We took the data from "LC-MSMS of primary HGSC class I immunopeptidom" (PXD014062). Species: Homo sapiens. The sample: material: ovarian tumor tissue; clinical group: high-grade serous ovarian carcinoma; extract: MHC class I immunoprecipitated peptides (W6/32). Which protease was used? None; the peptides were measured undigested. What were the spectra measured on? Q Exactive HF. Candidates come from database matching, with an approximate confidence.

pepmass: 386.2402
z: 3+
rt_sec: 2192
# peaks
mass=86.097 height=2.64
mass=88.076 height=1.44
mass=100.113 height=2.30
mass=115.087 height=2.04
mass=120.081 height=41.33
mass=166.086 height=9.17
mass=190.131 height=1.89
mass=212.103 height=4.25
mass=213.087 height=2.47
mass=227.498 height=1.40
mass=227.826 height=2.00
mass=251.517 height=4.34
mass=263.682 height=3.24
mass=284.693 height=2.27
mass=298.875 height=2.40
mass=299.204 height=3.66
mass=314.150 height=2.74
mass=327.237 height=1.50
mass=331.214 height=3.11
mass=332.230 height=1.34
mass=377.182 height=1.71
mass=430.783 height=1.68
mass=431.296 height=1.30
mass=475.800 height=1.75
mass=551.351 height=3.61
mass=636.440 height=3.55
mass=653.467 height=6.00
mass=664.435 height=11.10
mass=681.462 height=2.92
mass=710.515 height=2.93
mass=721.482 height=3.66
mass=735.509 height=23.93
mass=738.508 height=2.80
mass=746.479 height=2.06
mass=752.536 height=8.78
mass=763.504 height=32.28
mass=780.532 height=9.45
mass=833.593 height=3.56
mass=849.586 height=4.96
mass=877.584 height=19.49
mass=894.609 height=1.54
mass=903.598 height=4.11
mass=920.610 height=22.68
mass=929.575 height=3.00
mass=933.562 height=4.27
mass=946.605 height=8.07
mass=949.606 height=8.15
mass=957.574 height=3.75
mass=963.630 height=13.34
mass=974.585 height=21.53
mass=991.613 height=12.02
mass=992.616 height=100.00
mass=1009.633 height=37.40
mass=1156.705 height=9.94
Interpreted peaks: 166.09 [y1+ +F], 377.18 [y3+ +PN], 284.69 [b4++], 681.46 [b5+ +L], 780.53 [b6+ +V], 877.58 [b7+ +P], 120.08 [b2-NH3++], 551.35 [b4-NH3+], 664.44 [b5-NH3+], 332.23 [b5-H2O++], 763.50 [b6-NH3+], 430.78 [b7-NH3++], 653.47 [a5+], 752.54 [a6+], 849.59 [a7+], 1156.71 [precursor+], 86.10 [immonium L/I]
Peptide: RVRRLVPNF, confident
Modified residues: none
Molecular formula: C52H89N19O11
Calculated mass: 1155.6989 Da
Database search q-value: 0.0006
Protein: Protein BEX4 (BEX4, Q9NWD9)
Organism: Homo sapiens
Residues the ladder does not order: R1-R4